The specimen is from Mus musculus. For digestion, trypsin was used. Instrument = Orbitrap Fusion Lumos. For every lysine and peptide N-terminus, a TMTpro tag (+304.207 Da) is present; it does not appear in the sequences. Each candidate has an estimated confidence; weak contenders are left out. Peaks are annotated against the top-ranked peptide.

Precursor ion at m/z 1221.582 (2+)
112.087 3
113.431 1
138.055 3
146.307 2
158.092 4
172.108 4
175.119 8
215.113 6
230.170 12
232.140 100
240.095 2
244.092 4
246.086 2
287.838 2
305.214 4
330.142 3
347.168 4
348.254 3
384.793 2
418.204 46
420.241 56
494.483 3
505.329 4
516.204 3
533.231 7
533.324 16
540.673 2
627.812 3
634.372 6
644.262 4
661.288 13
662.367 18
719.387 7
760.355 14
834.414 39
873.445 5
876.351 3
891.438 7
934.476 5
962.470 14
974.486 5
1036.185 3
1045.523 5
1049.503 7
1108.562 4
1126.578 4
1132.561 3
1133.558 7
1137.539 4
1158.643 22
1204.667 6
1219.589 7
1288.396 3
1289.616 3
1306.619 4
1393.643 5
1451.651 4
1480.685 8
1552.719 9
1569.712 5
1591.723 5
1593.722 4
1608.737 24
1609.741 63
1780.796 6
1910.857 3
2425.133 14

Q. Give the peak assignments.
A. [(232.140, "y2"), (420.241, "b1"), (418.204, "y4"), (834.414, "b5"), (1608.737, "y17"), (662.367, "b3"), (533.324, "b2"), (962.470, "b7"), (760.355, "y7"), (661.288, "y6"), (175.119, "y1"), (1480.685, "y15"), (891.438, "b6"), (1049.503, "b8"), (719.387, "b4"), (533.231, "y5"), (1219.589, "y12"), (1780.796, "y19"), (634.372, "a3"), (215.113, "y2-17"), (1591.723, "y17-17"), (974.486, "y9"), (1393.643, "y14"), (1045.523, "y10"), (1569.712, "b14"), (873.445, "y8"), (934.476, "a7"), (644.262, "y6-17"), (1306.619, "y13"), (158.092, "y1-17"), (505.329, "a2"), (244.092, "internal-QD"), (347.168, "y3"), (305.214, "whole tag"), (1132.561, "y11"), (516.204, "y5-17"), (330.142, "y3-17"), (112.087, "R-17 immonium")]

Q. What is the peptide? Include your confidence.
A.
1) DLEGDGASSSSSATIVQDADGR: very high

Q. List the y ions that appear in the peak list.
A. y1, y2, y3, y4, y5, y6, y7, y8, y9, y10, y11, y12, y13, y14, y15, y17 and y19.

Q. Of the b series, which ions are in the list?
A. b1, b2, b3, b4, b5, b6, b7, b8 and b14.

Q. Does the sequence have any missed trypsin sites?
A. No missed sites.